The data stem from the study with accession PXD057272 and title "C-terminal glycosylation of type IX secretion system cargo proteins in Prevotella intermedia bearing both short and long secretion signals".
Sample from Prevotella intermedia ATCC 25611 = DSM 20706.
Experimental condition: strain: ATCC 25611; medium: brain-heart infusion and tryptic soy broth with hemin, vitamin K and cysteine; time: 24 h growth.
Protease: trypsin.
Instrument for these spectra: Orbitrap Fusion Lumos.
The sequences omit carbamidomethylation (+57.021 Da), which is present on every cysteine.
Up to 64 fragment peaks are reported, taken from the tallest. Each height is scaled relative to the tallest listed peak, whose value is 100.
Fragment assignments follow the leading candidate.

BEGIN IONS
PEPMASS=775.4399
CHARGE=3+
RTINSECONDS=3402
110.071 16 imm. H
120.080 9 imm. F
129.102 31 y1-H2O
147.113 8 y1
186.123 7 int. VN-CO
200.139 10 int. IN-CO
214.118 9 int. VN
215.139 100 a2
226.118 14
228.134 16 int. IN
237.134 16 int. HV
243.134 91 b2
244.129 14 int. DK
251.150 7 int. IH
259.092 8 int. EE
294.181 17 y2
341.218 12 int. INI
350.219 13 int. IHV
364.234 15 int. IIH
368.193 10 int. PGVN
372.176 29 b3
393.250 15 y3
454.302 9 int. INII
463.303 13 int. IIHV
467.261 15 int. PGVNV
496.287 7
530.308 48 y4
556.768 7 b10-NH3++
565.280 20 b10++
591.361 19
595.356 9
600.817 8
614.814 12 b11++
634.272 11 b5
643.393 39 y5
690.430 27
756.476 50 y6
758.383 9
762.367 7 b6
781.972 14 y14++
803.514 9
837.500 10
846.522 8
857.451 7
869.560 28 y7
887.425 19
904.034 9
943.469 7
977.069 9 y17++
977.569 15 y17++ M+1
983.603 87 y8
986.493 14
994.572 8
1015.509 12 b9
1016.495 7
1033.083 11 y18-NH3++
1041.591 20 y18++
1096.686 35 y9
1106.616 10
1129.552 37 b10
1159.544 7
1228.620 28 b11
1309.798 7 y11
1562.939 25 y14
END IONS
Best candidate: LEEFDKPGVNVINIIIHVFK [99%]
PTMs: none; Calculated mass: 2323.2940 Da; Mass error: +1.7 ppm; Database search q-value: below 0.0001; Precursor neutral mass: 2323.298 Da; Residues the ladder does not order: L1-E2, F4-D5, P7-V9